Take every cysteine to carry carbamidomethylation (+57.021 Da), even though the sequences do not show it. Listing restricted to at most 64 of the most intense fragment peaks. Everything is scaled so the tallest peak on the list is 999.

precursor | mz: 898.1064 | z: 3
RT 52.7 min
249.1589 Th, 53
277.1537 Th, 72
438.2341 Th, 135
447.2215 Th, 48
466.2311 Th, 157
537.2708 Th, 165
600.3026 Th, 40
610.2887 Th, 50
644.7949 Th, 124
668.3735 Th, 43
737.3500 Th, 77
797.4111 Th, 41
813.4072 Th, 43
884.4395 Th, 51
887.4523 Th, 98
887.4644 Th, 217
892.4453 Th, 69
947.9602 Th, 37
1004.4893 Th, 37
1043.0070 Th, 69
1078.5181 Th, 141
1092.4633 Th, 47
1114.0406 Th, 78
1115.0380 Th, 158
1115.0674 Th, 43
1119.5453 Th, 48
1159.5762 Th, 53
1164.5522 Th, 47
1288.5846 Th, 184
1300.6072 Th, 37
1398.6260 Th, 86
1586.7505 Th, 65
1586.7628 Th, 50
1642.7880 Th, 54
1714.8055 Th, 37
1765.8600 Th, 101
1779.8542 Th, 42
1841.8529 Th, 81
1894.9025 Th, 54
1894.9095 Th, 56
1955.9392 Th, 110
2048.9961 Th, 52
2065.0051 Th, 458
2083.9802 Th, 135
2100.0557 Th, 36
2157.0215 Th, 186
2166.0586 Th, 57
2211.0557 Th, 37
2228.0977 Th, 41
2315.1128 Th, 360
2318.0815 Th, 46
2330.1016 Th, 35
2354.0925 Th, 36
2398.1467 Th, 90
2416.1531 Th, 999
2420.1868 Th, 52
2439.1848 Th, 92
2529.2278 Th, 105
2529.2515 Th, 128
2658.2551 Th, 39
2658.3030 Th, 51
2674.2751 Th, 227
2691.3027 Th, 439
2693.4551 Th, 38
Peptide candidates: {"YLTSYGIEQMVNKDYPAWVEASK": "90%"}
Modified residues: none; Chemical formula: C123H182N28O38S; Monoisotopic mass: 2691.2891 Da; Precursor mass error: +3.1 ppm; Matched intensity: 43%; Bonds covered: 10 of 22; Precursor neutral mass: 2691.297 Da; Order not shown by the fragments: Q9-D14, P16-K23
Fragment matches:
ion	m/z
a(2)	249.1589
b(2)	277.1537
b(4)-H2O	447.2215
b(5)-H2O	610.2887
y(8)	887.4644
prec-NH3^3	892.4453
y(16)^2	947.9602
y(17)^2	1004.4893
b(14)	1642.7880
y(15)	1765.8600
y(16)	1894.9025
b(17)-H2O	1955.9392
y(18)	2065.0051
y(19)-NH3	2211.0557
y(19)	2228.0977
y(20)	2315.1128
y(21)-H2O	2398.1467
y(21)	2416.1531
y(22)	2529.2278

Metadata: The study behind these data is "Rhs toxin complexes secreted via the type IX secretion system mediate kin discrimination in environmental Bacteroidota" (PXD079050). In terms of species, the sample is from Chryseobacterium nematophagum. Sample details: material: culture supernatant (secreted proteins); time: overnight culture; extract: TCA precipitation. Protein digestion was performed with trypsin. Acquisition was done on timsTOF HT.